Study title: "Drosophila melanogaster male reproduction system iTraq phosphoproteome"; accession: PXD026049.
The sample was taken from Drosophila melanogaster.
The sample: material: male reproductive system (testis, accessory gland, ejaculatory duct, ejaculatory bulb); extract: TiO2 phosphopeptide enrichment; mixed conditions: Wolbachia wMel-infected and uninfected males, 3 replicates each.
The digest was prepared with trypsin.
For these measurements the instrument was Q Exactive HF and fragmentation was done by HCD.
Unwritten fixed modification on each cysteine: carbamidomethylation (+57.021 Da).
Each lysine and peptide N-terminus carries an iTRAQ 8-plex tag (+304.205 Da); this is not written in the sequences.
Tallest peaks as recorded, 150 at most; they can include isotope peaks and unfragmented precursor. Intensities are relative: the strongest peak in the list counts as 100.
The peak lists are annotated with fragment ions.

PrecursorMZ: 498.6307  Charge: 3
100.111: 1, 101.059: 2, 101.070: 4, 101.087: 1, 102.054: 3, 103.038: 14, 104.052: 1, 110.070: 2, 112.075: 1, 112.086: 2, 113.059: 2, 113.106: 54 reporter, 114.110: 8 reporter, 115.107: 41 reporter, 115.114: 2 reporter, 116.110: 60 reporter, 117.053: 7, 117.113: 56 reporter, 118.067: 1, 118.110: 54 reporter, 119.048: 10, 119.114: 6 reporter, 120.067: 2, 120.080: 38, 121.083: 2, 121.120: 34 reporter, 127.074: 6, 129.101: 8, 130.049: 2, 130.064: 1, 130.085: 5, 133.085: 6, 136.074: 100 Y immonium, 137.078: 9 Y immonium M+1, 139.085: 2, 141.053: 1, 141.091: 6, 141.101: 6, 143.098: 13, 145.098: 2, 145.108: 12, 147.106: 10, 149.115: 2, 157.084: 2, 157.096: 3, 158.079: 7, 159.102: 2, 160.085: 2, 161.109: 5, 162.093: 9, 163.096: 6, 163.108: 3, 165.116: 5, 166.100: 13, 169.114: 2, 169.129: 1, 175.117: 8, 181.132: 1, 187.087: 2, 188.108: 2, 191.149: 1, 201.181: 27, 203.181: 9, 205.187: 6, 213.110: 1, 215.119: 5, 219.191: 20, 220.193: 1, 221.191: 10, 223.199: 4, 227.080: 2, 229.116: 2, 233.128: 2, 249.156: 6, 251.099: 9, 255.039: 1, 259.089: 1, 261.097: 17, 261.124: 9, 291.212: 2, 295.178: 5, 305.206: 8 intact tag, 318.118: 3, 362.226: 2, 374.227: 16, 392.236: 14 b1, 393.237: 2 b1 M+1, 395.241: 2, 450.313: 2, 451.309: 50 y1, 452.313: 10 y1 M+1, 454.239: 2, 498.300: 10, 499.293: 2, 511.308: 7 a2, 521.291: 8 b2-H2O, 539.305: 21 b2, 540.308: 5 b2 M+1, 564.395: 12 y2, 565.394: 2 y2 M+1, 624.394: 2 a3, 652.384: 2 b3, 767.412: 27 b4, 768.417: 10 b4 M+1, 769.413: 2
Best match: SFIDYLK
Match probability: 95%
Modified residues: only the fixed ones | Molecular formula: C57[13C]14H112N14[15N]2O18 | Explained intensity: 58% | Bond coverage: 6 of 6 | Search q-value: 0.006 | Species: Drosophila melanogaster | Precursor neutral mass: 1492.870 Da